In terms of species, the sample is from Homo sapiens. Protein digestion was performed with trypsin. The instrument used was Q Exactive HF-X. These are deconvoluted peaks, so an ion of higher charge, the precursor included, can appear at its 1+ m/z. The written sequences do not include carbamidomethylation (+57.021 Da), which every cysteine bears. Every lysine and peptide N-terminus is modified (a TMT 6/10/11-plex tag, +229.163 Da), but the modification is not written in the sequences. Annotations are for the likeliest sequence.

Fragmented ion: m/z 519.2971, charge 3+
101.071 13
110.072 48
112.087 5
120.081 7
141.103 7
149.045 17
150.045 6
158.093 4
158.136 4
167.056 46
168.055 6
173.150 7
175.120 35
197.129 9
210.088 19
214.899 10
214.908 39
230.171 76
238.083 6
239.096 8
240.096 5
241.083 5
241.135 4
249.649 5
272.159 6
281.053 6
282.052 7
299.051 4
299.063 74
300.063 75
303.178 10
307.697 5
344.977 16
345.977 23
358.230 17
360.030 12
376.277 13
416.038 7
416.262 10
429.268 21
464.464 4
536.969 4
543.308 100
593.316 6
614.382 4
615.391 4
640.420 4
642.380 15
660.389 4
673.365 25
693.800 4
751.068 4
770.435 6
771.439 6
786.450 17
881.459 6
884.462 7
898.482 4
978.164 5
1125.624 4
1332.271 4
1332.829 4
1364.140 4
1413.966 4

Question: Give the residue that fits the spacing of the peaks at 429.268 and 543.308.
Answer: For a gap of 114.040, the match is asparagine (N), with residue mass 114.043.

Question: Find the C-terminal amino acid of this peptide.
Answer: The residue is arginine (R).

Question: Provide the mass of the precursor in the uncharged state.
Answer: Subtract 1.00728 from the m/z and multiply the result by 3: 1554.869 Da.

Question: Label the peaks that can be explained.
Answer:
- y1 +R, 175.120
- y2 +Q, 303.178
- y3 +I, 416.262
- y5 +QE, 673.365
- y6 +I, 786.450
- b1 +Q, 358.230
- b2 +A, 429.268
- b3 +N, 543.308
- b4 +V, 642.380
- b5 +Q, 770.435
- y1-17, 158.093
- a4, 614.382
- imm(Q), 101.071
- imm(R-17), 112.087
- tag ion, 230.171
- b5+i, 771.439

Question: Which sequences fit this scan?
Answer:
1. QANVQIQEIQR [confident]